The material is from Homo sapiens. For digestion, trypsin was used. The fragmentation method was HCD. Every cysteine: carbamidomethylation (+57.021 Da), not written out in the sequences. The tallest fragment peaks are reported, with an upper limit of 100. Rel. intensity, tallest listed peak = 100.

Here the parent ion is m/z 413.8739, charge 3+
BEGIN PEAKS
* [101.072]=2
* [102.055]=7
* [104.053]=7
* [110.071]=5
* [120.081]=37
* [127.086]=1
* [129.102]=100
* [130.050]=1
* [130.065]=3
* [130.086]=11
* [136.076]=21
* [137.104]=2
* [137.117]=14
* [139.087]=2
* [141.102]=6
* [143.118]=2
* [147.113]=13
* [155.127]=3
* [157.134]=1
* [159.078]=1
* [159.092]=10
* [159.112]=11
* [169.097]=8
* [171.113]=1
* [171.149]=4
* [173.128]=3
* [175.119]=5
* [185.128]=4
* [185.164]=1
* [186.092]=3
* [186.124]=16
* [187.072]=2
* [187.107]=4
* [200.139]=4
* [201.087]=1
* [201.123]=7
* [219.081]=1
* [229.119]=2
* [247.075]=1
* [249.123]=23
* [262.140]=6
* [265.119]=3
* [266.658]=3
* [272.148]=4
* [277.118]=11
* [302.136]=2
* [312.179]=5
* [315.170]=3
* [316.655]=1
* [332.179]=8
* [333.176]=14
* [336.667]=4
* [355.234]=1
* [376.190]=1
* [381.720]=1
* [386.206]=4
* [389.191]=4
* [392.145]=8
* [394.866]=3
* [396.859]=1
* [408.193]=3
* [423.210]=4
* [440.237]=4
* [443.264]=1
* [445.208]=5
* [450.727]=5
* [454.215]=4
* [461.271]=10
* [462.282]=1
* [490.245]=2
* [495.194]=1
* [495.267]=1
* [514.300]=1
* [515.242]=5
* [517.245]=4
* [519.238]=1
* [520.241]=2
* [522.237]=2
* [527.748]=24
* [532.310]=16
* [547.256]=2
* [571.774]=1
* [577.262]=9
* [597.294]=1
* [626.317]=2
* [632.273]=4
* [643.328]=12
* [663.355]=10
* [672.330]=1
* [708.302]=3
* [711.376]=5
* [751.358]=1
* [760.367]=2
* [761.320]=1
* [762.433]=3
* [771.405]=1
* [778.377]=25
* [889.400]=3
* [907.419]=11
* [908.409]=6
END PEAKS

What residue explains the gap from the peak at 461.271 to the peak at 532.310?
The difference is 71.039, which corresponds to alanine (A), residue mass 71.037.

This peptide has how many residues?
Residue count: 11.

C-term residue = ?
Lysine, i.e. K.

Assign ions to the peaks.
y(1) +K = 147.113, y(2) +D = 262.140, y(3) +A = 333.176, y(4) +K = 461.271, y(5) +A = 532.310, y(5) 2+ = 266.658, y(6) +M = 663.355, y(6) 2+ = 332.179, y(7) +D = 778.377, y(9) 2+ +FE = 527.748, y(10) 3+ +K = 394.866, b(2) +GK = 186.124, b(5) +FED = 577.262, b(6) +M = 708.302, b(10) 2+ = 547.256, y(1)-H2O = 129.102, y(1)-NH3 = 130.086, y(3)-H2O = 315.170, y(4)-H2O = 443.264, y(5)-H2O = 514.300, y(7)-H2O = 760.367, y(9)-NH3 2+ = 519.238, b(2)-NH3 = 169.097, b(4)-NH3 = 445.208, internal AD-CO = 159.078, internal AD = 187.072, internal AK = 200.139, internal DM-CO = 219.081, internal DM = 247.075, internal FE-CO = 249.123, internal FE = 277.118, internal AKAD = 386.206, internal FED = 392.145, internal KFED = 520.241, imm E = 102.055, imm M = 104.053, imm F = 120.081

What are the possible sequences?
GKFEDMAKADK
Estimated confidence: 0.99